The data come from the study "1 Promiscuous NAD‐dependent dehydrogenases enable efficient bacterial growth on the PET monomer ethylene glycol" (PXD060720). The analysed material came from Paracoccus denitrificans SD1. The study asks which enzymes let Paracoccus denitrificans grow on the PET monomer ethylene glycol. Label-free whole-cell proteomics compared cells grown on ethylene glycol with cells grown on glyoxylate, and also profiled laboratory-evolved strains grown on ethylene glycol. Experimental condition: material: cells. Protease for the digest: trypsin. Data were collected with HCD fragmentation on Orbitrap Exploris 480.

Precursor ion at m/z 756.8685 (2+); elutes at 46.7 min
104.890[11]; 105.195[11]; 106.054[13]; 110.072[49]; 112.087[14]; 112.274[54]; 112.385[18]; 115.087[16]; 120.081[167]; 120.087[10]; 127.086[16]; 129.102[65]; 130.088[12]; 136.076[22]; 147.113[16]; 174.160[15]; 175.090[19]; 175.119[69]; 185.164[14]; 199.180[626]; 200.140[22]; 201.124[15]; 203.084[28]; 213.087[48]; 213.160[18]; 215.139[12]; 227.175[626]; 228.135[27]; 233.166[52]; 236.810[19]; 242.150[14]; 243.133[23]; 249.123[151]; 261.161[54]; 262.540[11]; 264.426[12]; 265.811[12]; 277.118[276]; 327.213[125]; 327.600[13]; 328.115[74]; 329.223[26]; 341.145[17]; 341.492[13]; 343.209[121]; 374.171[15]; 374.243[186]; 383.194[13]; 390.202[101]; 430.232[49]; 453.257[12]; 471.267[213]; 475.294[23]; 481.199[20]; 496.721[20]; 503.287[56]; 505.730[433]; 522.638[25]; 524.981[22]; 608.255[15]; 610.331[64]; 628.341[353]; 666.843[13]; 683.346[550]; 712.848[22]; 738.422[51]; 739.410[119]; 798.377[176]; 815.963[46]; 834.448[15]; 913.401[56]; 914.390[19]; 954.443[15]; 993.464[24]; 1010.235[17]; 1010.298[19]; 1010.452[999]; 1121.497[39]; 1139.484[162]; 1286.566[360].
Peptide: IIFEPDDPDQPAR
Reliability: 0.99
Could also be: n/a
Theoretical neutral mass: 1511.7256 Da
Intensity explained: 75%
Backbone bonds with an ion: 9 of 12
Residues whose order the peaks leave open: P8-D9, P11-A12
What each peak is: imm. R-NH3 = 112.087, imm. F = 120.081, y1 = 175.119, a2 = 199.180, int. PD = 213.087, b2 = 227.175, int. IF-CO = 233.166, int. FE-CO = 249.123, int. IF = 261.161, int. FE = 277.118, int. PDD = 328.115, int. PDQ = 341.145, y3 = 343.209, int. FEP = 374.171, b3 = 374.243, int. IFE = 390.202, y4-H2O = 453.257, y4 = 471.267, a4 = 475.294, y9-H2O++ = 496.721, b4 = 503.287, y9++ = 505.730, y6 = 683.346, y7 = 798.377, y8 = 913.401, y9 = 1010.452, y11 = 1286.566